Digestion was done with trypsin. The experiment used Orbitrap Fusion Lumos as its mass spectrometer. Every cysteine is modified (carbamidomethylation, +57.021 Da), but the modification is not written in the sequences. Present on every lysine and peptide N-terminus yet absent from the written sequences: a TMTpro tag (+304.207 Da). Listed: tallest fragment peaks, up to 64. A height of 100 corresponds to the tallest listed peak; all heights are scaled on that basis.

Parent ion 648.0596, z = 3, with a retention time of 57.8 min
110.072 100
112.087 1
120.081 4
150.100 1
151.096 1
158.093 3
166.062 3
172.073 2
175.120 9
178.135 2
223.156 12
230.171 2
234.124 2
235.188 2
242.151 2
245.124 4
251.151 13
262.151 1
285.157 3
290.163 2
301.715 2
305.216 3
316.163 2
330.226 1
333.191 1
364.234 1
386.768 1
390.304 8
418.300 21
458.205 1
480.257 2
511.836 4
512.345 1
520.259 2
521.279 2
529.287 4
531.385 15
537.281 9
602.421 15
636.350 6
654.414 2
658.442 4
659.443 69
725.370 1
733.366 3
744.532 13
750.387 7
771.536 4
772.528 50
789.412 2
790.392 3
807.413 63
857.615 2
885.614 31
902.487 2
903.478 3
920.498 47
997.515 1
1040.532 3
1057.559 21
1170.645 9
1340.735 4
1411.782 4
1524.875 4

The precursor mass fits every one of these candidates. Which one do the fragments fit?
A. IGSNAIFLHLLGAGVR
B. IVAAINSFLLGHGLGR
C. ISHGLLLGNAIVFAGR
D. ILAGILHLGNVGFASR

D, ILAGILHLGNVGFASR. Ion matches (b and y): 3 for A, 6 for B, 3 for C and 22 for D.

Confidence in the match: almost certain
Fragment assignments: 110.07 imm(H); 112.09 imm(R-NH3); 120.08 imm(F); 158.09 y1-NH3; 172.07 internal GN; 175.12 y1; 223.16 internal LH-CO; 242.15 internal LAG; 245.12 y2-NH3; 251.15 internal LH; 262.15 y2; 285.16 internal LGN; 305.22 whole tag; 316.16 y3-NH3; 333.19 y3; 364.23 internal ILH; 390.30 a1; 418.30 b1; 480.26 y4; 511.84 b7^2; 520.26 y5-NH3; 529.29 y10^2; 531.39 b2; 537.28 y5; 602.42 b3; 636.35 y6; 659.44 b4; 733.37 y7-NH3; 744.53 a5; 750.39 y7; 772.53 b5; 789.41 y8-H2O; 790.39 y8-NH3; 807.41 y8; 857.62 a6; 885.61 b6; 902.49 y9-H2O; 903.48 y9-NH3; 920.50 y9; 1040.53 y10-NH3; 1057.56 y10; 1170.65 y11; 1340.74 y13; 1411.78 y14; 1524.88 y15